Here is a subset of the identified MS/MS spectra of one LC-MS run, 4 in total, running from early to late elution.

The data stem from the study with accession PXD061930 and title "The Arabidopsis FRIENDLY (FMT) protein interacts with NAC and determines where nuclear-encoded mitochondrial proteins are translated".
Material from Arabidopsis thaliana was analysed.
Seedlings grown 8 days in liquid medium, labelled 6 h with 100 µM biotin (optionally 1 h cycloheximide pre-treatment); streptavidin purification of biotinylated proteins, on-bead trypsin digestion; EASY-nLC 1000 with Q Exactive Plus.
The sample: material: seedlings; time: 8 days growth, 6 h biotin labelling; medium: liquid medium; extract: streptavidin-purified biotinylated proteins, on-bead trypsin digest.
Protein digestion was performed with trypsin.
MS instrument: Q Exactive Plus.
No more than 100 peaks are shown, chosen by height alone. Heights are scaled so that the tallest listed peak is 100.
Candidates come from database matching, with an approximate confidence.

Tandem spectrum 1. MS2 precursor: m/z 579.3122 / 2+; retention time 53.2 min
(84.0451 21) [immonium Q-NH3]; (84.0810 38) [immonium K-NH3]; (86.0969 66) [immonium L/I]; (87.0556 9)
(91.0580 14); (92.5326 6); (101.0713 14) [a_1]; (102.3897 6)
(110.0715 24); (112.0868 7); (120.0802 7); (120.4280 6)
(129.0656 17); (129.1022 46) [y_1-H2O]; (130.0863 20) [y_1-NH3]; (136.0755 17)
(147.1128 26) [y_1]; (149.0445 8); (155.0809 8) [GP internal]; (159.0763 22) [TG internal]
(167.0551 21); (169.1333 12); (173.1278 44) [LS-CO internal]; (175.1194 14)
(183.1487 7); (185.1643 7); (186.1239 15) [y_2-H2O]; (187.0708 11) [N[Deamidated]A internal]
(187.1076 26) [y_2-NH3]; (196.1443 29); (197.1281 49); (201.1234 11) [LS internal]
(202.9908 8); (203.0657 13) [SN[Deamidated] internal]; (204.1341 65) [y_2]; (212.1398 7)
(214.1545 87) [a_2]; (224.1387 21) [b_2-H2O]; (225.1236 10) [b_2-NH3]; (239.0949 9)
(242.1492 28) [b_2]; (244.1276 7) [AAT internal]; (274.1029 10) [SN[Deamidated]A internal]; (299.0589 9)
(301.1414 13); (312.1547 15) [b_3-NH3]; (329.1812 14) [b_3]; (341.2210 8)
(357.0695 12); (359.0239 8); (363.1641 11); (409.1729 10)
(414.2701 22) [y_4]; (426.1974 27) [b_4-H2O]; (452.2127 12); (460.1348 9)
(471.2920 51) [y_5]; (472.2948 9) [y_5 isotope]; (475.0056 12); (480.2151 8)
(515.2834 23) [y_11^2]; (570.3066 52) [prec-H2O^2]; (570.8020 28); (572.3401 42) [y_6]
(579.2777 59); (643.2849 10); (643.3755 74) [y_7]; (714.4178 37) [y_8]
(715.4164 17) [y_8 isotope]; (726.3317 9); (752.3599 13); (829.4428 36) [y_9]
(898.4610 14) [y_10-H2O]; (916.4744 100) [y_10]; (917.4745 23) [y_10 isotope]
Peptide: QLSN[Deamidated]AATGPIGK - 99%
Chemical formula: C49H84N14O18 | Calculated mass: 1156.6088 Da | Precursor error: +0.9 ppm | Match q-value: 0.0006

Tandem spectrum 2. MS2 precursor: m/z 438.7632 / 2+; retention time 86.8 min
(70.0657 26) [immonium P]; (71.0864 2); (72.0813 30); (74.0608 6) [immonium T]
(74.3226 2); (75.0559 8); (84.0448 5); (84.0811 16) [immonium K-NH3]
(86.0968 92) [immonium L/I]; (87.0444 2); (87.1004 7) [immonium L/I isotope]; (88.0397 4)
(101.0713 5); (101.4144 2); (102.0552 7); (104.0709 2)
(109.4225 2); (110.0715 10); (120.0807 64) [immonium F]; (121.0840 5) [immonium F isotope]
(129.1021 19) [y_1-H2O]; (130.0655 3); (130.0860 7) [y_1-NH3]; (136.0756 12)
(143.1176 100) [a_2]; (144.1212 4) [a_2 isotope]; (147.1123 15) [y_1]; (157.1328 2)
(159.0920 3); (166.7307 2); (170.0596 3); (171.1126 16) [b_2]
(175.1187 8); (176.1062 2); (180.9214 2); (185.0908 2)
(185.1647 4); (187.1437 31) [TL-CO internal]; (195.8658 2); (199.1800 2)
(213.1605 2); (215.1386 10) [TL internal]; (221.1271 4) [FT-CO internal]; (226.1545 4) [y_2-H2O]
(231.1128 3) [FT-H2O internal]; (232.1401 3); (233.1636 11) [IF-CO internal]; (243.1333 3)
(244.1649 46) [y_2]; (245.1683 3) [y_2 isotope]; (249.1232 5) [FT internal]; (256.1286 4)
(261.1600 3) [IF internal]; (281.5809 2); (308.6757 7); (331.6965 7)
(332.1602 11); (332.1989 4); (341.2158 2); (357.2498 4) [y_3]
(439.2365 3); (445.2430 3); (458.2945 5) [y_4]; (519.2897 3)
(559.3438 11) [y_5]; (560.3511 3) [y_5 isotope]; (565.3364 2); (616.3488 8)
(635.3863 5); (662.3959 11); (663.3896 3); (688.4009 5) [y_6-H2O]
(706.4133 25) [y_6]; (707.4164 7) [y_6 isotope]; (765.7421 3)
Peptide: GIFTTLPK - 99%
Chemical formula: C42H69N9O11 | Calculated mass: 875.5117 Da | Precursor error: +0.2 ppm | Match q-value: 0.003

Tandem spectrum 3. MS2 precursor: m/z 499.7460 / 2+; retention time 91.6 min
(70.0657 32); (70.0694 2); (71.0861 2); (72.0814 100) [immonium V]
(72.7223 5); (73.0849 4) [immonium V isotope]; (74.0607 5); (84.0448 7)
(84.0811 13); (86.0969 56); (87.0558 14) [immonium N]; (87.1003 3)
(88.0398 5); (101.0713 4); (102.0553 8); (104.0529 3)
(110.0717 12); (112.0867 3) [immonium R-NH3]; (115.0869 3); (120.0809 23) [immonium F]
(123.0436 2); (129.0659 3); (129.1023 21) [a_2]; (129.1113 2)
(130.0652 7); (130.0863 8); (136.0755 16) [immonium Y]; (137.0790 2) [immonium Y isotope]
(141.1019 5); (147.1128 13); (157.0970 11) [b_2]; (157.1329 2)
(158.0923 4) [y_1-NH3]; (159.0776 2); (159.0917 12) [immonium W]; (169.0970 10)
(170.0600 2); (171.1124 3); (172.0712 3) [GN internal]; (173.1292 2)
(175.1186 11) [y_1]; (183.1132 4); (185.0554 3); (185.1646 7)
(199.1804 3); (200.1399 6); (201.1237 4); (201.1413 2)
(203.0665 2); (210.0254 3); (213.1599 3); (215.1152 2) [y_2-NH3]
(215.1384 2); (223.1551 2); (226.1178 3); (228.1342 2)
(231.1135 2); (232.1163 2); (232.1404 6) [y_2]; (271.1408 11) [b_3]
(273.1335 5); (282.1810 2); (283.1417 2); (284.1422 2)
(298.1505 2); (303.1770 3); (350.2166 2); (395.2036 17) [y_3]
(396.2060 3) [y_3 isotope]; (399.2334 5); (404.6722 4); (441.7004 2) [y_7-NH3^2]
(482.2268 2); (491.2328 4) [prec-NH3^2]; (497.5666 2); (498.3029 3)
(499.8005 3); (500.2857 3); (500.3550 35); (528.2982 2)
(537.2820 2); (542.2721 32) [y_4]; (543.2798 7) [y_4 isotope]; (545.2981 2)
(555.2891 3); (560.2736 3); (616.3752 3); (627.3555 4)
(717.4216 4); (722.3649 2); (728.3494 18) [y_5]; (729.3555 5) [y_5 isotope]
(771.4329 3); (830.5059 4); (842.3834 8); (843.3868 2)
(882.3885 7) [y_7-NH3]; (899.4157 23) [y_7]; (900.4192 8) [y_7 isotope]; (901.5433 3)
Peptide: VGNWFYGR - 99%
Chemical formula: C48H63N13O11 | Calculated mass: 997.4770 Da | Precursor error: +0.4 ppm | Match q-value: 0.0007

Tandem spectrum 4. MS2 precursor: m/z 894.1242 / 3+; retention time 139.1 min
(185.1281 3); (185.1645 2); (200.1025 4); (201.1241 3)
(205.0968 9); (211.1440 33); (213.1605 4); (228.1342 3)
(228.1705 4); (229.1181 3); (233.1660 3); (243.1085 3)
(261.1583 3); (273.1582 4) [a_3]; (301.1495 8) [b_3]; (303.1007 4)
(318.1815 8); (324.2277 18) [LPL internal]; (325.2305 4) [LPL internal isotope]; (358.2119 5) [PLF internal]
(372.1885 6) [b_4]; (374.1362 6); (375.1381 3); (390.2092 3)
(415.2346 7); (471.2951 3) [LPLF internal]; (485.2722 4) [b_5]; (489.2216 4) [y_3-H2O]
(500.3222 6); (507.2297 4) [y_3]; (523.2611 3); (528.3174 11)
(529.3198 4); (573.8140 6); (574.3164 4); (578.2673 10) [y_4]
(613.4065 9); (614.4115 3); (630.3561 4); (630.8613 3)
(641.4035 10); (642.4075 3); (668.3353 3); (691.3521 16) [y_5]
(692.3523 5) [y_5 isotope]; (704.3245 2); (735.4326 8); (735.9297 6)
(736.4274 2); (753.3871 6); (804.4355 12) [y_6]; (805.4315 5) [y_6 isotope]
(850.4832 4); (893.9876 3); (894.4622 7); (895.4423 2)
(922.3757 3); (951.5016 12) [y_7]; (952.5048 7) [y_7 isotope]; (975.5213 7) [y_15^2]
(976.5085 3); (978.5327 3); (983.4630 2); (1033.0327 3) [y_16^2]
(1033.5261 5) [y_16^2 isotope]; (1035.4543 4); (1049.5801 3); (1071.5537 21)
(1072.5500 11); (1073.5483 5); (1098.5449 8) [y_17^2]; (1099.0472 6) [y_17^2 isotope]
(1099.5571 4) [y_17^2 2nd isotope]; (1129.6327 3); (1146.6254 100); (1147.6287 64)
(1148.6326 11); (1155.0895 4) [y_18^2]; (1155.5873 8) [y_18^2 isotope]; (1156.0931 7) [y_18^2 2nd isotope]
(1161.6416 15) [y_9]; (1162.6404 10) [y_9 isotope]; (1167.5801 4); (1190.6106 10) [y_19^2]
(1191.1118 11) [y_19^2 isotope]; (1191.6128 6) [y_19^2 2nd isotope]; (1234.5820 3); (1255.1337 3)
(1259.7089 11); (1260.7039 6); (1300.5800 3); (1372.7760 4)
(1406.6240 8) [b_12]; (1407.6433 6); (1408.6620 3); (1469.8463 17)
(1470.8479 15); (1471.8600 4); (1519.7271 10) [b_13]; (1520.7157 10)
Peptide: TAQALMDFNREELPLFILANW[Dioxidation]R - 85%; alternatively none of these - 15%
Chemical formula: C121H186N32O35S | Calculated mass: 2679.3479 Da | Precursor error: +1.1 ppm | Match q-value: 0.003